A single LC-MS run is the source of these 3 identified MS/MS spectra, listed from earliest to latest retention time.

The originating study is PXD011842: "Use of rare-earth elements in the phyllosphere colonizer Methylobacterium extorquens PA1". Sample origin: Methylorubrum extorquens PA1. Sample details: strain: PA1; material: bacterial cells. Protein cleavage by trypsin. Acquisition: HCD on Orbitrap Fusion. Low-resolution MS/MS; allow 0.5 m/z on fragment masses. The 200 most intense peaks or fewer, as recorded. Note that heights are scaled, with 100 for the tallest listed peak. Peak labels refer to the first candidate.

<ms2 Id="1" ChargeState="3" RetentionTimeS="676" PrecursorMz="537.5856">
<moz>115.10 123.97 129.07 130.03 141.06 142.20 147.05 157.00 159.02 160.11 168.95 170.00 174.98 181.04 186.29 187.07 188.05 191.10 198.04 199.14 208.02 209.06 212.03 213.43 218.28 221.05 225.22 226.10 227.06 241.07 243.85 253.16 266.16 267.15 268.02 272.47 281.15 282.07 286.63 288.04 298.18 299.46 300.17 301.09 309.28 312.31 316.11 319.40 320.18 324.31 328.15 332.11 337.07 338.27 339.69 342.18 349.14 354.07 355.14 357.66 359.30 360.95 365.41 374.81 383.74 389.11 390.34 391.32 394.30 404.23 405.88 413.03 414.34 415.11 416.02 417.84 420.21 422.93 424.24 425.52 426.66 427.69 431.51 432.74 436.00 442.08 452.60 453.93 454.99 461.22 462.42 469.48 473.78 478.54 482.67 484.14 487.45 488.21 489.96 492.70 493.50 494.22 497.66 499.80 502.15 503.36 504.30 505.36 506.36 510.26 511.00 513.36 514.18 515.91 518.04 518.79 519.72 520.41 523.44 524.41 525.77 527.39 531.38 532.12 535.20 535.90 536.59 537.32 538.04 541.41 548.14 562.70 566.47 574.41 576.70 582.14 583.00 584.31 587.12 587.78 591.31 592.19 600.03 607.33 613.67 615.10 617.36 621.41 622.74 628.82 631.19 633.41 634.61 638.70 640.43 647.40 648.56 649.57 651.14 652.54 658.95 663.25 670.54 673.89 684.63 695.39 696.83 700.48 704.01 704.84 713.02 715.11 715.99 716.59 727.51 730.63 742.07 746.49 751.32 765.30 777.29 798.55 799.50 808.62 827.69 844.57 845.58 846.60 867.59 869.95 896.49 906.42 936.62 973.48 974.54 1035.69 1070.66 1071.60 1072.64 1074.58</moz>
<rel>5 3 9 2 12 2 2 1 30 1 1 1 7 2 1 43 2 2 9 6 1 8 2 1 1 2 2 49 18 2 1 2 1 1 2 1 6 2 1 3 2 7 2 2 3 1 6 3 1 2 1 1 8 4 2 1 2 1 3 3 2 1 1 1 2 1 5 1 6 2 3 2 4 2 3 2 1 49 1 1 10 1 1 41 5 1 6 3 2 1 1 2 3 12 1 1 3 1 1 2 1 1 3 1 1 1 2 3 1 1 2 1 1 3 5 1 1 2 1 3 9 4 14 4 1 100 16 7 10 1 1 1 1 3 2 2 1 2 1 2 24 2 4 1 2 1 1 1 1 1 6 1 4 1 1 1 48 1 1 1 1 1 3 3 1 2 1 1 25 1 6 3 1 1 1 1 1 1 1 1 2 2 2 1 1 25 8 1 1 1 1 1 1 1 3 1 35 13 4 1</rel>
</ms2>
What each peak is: 159.02 = a2 or b3^2+; 174.98 = y1; 187.07 = b2; 316.11 = b3; 390.34 = y3; 391.32 = y3 M+1; 422.93 = y7^2+; 432.74 = b8^2+ or y11^3+; 478.54 = y8-H2O^2+; 505.36 = y4; 506.36 = y4 M+1; 541.41 = b5; 648.56 = y11^2+; 713.02 = y12^2+; 844.57 = y7; 845.58 = y7 M+1; 973.48 = y8; 1070.66 = y9; 1071.60 = y9 M+1
Match: GEEPQPEPNQDSKR - firm
Explained intensity: 35%

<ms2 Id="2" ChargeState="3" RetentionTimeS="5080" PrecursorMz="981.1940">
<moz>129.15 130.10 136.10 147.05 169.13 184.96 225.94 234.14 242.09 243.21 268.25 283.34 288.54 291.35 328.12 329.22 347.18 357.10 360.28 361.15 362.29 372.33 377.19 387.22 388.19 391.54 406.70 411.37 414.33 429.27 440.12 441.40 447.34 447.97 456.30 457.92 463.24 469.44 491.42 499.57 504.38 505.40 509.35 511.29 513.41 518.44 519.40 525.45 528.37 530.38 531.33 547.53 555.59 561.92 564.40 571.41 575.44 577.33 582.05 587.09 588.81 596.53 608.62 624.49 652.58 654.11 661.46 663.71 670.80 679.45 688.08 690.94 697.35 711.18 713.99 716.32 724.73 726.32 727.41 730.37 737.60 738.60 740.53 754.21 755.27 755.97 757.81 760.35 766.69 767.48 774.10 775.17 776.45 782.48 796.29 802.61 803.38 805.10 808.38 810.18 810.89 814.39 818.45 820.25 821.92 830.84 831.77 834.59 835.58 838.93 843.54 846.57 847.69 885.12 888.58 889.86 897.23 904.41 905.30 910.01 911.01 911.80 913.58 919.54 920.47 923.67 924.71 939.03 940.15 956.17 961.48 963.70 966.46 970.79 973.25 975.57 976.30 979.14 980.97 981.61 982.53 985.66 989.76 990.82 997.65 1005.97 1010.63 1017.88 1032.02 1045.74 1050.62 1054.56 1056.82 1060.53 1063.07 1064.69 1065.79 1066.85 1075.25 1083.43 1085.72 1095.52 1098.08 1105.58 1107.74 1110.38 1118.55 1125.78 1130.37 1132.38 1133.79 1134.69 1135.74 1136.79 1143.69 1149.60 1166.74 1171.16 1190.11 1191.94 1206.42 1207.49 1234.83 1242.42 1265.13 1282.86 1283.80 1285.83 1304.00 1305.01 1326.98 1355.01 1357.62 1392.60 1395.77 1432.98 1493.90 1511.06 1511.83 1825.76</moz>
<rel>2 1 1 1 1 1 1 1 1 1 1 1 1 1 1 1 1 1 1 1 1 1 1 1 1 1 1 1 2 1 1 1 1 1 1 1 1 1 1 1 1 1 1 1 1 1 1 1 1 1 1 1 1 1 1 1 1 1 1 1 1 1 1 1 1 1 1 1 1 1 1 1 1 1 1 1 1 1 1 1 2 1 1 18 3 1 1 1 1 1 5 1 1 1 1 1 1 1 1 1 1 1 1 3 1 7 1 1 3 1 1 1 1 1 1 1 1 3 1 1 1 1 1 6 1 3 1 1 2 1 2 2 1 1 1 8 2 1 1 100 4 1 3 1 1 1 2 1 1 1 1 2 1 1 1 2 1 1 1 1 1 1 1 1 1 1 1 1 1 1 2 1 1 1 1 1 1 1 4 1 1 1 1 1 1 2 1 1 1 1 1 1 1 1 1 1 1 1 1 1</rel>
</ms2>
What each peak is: 129.15 = y1-H2O; 291.35 = y3; 414.33 = b4; 564.40 = y6; 624.49 = b6; 679.45 = y7; 774.10 = b15^2+; 820.25 = y16^2+; 830.84 = b16^2+; 835.58 = y9; 904.41 = b17^2+; 919.54 = y27^3+; 923.67 = b9; 924.71 = b9 M+1; 961.48 = y19^2+; 963.70 = y10; 975.57 = precursor-H2O^3+; 1054.56 = b20^2+; 1064.69 = y11; 1065.79 = y11 M+1; 1133.79 = b11; 1134.69 = b11 M+1; 1135.74 = y12; 1136.79 = y12 M+1; 1190.11 = b23^2+; 1282.86 = y13; 1283.80 = y13 M+1; 1395.77 = y14
Match: GEARPLEGLPLGIKDLFATQGVDTTAGSK - firm
Explained intensity: 21%

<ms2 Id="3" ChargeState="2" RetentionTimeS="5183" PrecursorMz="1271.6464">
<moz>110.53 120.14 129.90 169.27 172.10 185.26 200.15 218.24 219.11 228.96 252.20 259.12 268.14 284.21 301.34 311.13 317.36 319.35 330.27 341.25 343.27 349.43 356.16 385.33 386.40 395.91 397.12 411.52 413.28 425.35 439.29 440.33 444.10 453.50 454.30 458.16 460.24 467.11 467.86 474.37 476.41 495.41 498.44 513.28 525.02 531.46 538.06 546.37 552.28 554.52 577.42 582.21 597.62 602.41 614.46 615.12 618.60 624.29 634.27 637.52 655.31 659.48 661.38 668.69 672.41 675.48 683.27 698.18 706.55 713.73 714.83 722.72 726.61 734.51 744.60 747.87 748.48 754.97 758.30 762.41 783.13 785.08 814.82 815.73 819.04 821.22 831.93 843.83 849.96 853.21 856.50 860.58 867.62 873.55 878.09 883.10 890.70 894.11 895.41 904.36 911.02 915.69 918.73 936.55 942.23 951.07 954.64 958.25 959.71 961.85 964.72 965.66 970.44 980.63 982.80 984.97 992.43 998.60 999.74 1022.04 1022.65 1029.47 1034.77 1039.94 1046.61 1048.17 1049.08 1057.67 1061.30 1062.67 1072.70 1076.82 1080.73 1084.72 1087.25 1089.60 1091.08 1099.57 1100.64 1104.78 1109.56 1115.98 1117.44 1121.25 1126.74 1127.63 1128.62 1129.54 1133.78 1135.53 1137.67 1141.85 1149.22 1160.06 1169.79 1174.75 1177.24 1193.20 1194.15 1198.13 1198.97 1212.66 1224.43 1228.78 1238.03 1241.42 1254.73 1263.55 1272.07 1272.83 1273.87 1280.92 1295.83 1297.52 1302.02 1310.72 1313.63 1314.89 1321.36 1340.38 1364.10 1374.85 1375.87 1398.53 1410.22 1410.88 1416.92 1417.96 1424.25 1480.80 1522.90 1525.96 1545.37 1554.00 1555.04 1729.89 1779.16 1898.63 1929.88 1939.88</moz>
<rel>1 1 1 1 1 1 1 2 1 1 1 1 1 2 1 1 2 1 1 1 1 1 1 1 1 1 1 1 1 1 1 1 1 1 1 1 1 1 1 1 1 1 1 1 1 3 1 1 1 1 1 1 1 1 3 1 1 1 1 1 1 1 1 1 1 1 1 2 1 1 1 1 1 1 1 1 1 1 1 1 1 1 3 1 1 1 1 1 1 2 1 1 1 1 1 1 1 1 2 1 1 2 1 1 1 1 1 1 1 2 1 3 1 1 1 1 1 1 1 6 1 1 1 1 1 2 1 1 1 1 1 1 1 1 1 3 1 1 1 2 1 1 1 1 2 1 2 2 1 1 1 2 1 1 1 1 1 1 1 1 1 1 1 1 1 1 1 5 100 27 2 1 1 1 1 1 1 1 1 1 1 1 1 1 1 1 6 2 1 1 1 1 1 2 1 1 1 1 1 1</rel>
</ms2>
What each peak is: 120.14 = immonium F; 218.24 = y2; 317.36 = y3; 386.40 = b4; 531.46 = y5; 614.46 = b6; 618.60 = y6; 814.82 = y8; 815.73 = y8 M+1; 860.58 = b8; 961.85 = y9; 1022.04 = y19^2+; 1062.67 = y10; 1109.56 = b10-NH3; 1126.74 = b10; 1128.62 = y21^2+; 1133.78 = y11; 1416.92 = y14; 1417.96 = y14 M+1; 1480.80 = b14; 1554.00 = y15; 1555.04 = y15 M+1
Match: GNDVDIVFEHPGEATFPVSTLVAK - firm
Explained intensity: 13%